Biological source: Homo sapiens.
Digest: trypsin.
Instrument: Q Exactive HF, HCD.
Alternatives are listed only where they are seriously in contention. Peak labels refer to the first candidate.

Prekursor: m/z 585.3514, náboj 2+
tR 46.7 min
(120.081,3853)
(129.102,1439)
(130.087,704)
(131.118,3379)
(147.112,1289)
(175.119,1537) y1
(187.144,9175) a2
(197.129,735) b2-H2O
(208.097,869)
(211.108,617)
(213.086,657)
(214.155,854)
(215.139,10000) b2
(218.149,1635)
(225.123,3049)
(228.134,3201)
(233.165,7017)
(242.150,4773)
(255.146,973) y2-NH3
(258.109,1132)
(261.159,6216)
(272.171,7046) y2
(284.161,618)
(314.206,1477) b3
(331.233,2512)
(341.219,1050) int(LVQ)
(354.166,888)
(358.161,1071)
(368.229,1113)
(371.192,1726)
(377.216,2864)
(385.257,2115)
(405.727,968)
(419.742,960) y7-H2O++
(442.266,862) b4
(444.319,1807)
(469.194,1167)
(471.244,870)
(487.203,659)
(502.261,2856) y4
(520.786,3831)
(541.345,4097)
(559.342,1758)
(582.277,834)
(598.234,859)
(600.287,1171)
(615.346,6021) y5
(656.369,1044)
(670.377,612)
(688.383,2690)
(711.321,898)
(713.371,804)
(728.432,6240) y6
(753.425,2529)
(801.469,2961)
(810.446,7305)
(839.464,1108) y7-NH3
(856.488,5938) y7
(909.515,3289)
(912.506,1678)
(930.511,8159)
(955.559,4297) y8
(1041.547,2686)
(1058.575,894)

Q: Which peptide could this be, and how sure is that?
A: TLVQILTEPR
Probability correct: 99%
Alternative assignments: -
Probable co-eluting peptide: LEELQDILAK/2 at m/z 586.33, with y1 147.112, y2 218.149, y3 331.233, y4 444.319, y5 559.342, y9 1058.575